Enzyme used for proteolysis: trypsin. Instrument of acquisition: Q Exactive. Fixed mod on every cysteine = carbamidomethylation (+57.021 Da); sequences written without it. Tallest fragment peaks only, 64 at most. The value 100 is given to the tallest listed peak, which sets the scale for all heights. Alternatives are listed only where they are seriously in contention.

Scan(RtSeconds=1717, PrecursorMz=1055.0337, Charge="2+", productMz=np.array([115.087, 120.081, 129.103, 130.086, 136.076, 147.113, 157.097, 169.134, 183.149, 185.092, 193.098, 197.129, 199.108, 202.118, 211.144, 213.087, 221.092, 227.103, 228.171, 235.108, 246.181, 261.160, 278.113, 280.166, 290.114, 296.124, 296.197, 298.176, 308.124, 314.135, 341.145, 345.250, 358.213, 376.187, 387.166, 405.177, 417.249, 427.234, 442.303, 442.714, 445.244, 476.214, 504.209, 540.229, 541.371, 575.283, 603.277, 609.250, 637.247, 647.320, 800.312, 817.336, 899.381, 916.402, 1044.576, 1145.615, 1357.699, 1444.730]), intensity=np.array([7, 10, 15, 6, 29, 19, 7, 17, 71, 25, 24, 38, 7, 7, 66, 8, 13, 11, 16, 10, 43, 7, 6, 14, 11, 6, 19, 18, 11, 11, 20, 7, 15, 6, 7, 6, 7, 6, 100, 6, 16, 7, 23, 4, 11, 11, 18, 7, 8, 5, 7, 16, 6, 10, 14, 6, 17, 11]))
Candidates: {"GYSPLFSPDTPENYVPVVK": 0.99}
Modified residues: none
Error: +3.0 ppm
Explained intensity: 59%
Backbone bonds with an ion: 12 of 18
Residues the ladder does not order: G1-Y2, L5-F6, P8-D9, P11-Y14
Annotation: imm. F 120.081, y1-H2O 129.103, y1-NH3 130.086, imm. Y 136.076, y1 147.113, a2 193.098, b2 221.092, y2-H2O 228.171, y2 246.181, internal-SPL-H2O 280.166, b3-H2O 290.114, internal-PDT-H2O 296.124, internal-VPV 296.197, internal-SPL 298.176, b3 308.124, internal-PDT 314.135, internal-PEN 341.145, y3 345.250, internal-PLF 358.213, b4-H2O 387.166, b4 405.177, y4 442.303, internal-SPLF 445.244, internal-PENY 504.209, internal-PDTPE 540.229, y5 541.371, internal-PENYV 603.277, b6-H2O 647.320, y9 1044.576, y10 1145.615, y12 1357.699, y13 1444.730